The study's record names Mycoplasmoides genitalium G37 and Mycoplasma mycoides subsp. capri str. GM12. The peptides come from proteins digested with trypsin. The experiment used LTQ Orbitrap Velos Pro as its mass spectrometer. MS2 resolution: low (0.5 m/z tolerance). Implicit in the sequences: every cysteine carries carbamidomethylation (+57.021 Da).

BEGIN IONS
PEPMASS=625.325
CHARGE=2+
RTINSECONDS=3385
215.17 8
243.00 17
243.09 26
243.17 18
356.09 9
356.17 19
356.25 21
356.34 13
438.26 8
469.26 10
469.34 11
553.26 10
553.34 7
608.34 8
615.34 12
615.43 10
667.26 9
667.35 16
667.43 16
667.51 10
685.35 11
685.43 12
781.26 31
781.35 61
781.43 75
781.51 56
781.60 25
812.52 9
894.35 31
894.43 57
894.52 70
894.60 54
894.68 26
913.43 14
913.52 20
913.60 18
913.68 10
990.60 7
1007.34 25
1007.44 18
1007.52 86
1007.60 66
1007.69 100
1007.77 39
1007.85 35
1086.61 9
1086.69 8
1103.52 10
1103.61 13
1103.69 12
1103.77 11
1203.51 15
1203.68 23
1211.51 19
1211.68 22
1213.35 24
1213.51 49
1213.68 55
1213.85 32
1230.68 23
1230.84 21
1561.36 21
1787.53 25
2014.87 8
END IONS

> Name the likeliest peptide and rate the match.
LEILNNDYQK, probability 99%

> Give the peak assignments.
438.26 = y3, 553.26 = y4, 667.43 = y5, 781.43 = y6, 894.52 = y7, 1007.69 = y8, 243.09 = b2, 356.25 = b3, 469.34 = b4, 812.52 = b7, 1103.61 = b9, 990.60 = y8-NH3, 1086.61 = b9-NH3, 215.17 = a2